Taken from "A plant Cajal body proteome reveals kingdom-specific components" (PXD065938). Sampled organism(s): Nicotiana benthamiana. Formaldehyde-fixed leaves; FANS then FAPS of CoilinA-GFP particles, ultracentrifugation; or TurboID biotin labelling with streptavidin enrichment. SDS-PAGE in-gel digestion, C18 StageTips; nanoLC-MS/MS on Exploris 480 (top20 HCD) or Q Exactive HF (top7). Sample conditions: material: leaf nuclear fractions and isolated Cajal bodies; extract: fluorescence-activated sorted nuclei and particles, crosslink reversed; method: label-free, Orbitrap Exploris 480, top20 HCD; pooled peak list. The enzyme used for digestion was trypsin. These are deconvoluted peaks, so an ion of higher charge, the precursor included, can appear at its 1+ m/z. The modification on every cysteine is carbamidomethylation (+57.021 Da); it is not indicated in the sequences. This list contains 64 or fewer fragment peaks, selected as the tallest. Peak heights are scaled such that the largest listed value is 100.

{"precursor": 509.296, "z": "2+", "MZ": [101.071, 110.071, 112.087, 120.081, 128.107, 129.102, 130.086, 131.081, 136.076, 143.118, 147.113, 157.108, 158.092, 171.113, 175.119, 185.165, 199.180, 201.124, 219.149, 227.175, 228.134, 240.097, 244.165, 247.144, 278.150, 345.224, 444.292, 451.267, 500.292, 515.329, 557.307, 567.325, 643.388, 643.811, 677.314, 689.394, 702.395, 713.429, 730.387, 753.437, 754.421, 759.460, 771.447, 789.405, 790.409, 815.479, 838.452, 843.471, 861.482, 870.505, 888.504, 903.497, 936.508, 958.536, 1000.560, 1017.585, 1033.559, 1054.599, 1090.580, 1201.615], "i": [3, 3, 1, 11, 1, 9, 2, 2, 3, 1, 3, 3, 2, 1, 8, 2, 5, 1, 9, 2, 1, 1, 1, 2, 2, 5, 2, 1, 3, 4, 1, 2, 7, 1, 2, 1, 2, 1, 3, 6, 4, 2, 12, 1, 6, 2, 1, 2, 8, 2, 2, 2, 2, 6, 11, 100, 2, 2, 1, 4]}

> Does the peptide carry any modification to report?
No reportable modification.

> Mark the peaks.
y1 +R 175.119 | y3 +GL 345.224 | y4 +V 444.292 | y5 +A 515.329 | y6 +Q 643.388 | y7 +Q 771.447 | b2 +FV 247.144 | b7 730.387 | b8 +L 843.471 | y1-H2O 157.108 | y1-NH3 158.092 | y7-NH3 754.421 | a2 219.149 | a7 702.395 | a8 815.479 | prec-H2O++ 500.292 | prec 1017.585 | AVG internal 228.134 | immonium Q 101.071 | immonium R-NH3 112.087 | immonium F 120.081

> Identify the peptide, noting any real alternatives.
FVQQAVGLR (prob. 99%)